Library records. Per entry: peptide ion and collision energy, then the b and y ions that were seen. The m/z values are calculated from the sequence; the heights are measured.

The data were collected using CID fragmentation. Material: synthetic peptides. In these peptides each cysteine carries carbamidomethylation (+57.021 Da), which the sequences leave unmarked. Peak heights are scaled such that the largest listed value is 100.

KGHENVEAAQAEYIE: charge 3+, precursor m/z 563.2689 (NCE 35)
```
162.09 (1) "b3^2"
186.12 (1) "b2"
261.14 (3) "y2"
323.18 (1) "b3"
333.17 (1) "b6^2"
397.69 (1) "b7^2"
424.21 (1) "y3"
433.21 (1) "b8^2"
452.23 (1) "b4"
468.73 (1) "b9^2"
532.76 (1) "b10^2"
566.27 (1) "b5"
568.28 (1) "b11^2"
624.29 (1) "y5"
632.80 (6) "b12^2"
665.34 (1) "b6"
714.33 (25) "b13^2"
751.84 (1) "y13^2"
752.35 (1) "y6"
770.87 (100) "b14^2"
780.35 (2) "y14^2"
794.38 (1) "b7"
823.38 (1) "y7"
865.42 (1) "b8"
894.42 (1) "y8"
936.45 (1) "b9"
1023.46 (1) "y9"
1064.51 (1) "b10"
1122.53 (1) "y10"
1135.55 (1) "b11"
1264.59 (1) "b12"
1427.66 (1) "b13"
```

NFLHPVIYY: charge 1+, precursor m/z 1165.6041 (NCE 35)
```
345.14 (1) "y2"
375.20 (5) "b3"
458.23 (2) "y3"
512.26 (59) "b4"
557.30 (1) "y4"
609.31 (5) "b5"
654.35 (29) "y5"
708.38 (33) "b6"
791.41 (17) "y6"
821.47 (98) "b7"
904.49 (8) "y7"
984.53 (100) "b8"
1051.56 (4) "y8"
```

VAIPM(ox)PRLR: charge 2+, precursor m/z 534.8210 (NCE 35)
```
171.11 (12) "b2"
175.12 (24) "y1"
271.18 (6) "y4^2"
284.20 (14) "b3"
288.20 (8) "y2"
381.25 (5) "b4"
391.22 (3) "b7^2"
393.23 (100) "y6^2"
444.30 (6) "y3"
447.77 (14) "b8^2"
449.77 (35) "y7^2"
485.29 (15) "y8^2"
528.29 (17) "b5"
541.36 (15) "y4"
625.34 (7) "b6"
688.39 (6) "y5"
781.44 (8) "b7"
785.45 (54) "y6"
894.52 (26) "b8"
898.53 (2) "y7"
969.57 (1) "y8"
```